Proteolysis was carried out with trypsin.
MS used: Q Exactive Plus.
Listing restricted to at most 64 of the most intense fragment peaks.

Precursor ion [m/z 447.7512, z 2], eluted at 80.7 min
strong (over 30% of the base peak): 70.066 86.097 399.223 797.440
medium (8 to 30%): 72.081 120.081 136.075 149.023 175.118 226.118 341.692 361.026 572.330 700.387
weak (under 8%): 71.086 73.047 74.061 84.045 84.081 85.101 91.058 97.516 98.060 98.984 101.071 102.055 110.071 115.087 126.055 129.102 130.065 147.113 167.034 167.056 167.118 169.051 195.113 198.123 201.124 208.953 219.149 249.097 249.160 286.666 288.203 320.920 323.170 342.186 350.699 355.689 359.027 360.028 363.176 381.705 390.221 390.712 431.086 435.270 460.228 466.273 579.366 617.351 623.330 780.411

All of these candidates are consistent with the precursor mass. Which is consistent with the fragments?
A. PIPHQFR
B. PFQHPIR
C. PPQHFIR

C (PPQHFIR). A count of matched b and y ions gives 3 for A, 4 for B and 12 for C.

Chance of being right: 99%
Peak identities: 175.118: y1; 288.203: y2; 435.270: y3; 572.330: y4; 286.666: y4++; 700.387: y5; 350.699: y5++; 797.440: y6; 399.223: y6++; 195.113: b2; 323.170: b3; 460.228: b4; 342.186: y5-NH3++; 780.411: y6-NH3; 390.712: y6-NH3++; 167.118: a2; 198.123: internal PQ-CO; 226.118: internal PQ; 363.176: internal PQH; 623.330: internal PQHFI; 70.066: imm P; 84.045: imm Q-NH3; 86.097: imm L/I; 101.071: imm Q; 110.071: imm H; 120.081: imm F